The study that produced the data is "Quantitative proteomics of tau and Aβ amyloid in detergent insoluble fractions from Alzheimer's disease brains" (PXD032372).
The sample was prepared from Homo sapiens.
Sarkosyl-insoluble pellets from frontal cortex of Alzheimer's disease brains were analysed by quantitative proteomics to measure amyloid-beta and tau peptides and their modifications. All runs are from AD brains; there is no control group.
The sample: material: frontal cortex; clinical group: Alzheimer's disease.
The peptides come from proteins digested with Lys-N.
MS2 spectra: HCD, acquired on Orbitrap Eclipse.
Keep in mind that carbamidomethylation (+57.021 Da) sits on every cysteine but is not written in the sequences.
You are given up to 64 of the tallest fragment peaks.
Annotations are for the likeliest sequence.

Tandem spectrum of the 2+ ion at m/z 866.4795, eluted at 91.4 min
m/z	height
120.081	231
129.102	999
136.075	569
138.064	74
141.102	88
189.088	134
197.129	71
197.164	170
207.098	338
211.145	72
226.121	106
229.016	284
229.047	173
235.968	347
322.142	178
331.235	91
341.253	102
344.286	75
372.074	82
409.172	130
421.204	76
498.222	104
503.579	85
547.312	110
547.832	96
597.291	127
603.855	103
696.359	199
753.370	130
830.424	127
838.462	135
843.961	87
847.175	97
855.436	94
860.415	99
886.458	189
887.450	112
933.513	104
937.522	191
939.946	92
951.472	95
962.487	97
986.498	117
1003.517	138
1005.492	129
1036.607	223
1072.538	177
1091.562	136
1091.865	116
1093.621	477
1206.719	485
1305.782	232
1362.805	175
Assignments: y2+ +TS 207.098; y7+ 696.359; b3+ +KVL 341.253; b8+ 838.462; b9+ +V 937.522; b10+ +V 1036.607; b11+ +G 1093.621; b11++ 547.312; b12+ +I 1206.719; b12++ 603.855; b13+ +V 1305.782; b14+ +G 1362.805; y2-H2O+ 189.088; y4-H2O+ 409.172; b2-NH3+ 211.145; GYT internal 322.142; PVGDE internal 498.222; PVGDEV internal 597.291; immonium Y 136.075
Peptide call: KVLPVGDEVVGIVGYTS
Reliability: very strong, 99%
Alternatives: none
Modifications: none; Theoretical neutral mass: 1730.9455 Da; Precursor mass error: -0.6 ppm; Matched intensity: 44%; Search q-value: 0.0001; From protein: 5'-nucleotidase (NT5E, P21589); Order not fixed by the main ion series: K1-L3, P4-E8, T16-S17